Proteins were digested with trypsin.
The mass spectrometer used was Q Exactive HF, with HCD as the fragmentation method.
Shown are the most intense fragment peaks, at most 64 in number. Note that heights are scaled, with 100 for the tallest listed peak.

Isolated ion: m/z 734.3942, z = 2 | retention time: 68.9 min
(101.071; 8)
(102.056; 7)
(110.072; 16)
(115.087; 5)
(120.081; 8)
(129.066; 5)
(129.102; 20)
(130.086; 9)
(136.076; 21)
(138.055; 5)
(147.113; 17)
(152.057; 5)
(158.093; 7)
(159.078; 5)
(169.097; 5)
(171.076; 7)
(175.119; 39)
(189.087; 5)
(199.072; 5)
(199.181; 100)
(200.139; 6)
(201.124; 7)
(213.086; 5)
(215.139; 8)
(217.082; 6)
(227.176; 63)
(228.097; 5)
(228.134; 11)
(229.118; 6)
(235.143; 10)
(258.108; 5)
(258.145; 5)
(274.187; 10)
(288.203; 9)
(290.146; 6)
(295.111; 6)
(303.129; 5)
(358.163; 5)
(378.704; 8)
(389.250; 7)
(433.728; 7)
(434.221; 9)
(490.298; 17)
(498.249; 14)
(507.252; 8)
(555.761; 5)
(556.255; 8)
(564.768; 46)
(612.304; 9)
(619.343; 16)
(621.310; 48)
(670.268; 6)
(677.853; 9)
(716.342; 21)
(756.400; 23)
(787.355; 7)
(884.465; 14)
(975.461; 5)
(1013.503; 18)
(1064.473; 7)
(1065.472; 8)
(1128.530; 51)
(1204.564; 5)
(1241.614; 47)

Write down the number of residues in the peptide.
Peptide length = 12 residues.

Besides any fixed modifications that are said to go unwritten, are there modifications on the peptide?
Yes. To report: deamidation on N4.

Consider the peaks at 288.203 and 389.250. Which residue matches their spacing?
The spacing comes out at 101.047. That corresponds to threonine (T), residue mass 101.048.

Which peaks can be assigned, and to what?
* 101.071 = Q immonium
* 102.056 = E immonium
* 110.072 = H immonium
* 158.093 = y1-NH3+
* 175.119 = y1+
* 199.181 = a2+
* 201.124 = int LN[Deamidated]-CO
* 215.139 = int TI
* 227.176 = b2+
* 229.118 = int LN[Deamidated]
* 258.108 = int EQ
* 288.203 = y2+
* 358.163 = int LN[Deamidated]E
* 378.704 = y6++
* 389.250 = y3+
* 433.728 = y7-H2O++
* 434.221 = y7-NH3++
* 490.298 = y4+
* 498.249 = y8-H2O++
* 507.252 = y8++
* 555.761 = y9-H2O++
* 556.255 = y9-NH3++
* 564.768 = y9++
* 612.304 = y10-H2O++
* 619.343 = y5+
* 621.310 = y10++
* 677.853 = y11++
* 756.400 = y6+
* 884.465 = y7+
* 1013.503 = y8+
* 1128.530 = y9+
* 1241.614 = y10+

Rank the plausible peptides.
IILN[Deamidated]EQHETTIR (very high, 99%)

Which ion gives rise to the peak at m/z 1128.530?
At m/z 1128.530 the ion is y9+, which denotes the last 9 residues (NEQHETTIR), charge 1+.